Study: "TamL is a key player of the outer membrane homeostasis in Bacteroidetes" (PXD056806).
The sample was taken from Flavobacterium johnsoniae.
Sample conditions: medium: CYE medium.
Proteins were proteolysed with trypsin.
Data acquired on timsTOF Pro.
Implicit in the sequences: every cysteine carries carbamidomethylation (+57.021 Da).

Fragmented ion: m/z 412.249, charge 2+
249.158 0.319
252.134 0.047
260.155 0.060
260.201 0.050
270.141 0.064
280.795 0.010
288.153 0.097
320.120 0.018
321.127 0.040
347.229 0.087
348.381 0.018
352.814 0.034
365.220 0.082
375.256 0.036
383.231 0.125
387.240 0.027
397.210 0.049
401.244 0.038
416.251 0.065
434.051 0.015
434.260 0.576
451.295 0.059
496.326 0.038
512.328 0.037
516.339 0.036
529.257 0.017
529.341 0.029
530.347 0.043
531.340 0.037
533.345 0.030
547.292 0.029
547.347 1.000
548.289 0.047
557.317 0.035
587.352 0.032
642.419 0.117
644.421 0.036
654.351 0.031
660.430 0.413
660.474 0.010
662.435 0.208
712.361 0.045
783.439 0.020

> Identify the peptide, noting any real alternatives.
{"YLISSLK": "near certain, 99%"}

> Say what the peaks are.
y2 at 260.20; y3 at 347.23; y4 at 434.26; y5 at 547.35; y6 at 660.43; y4-H2O at 416.25; y5-H2O at 529.34; y6-H2O at 642.42; a2 at 249.16

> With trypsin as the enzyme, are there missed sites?
Zero missed sites.

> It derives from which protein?
Iron complex outermembrane recepter protein (SAMN05444388_102383, A0A1M5J4K2), residues 534 to 540 (other genes whose proteins hold it: 1).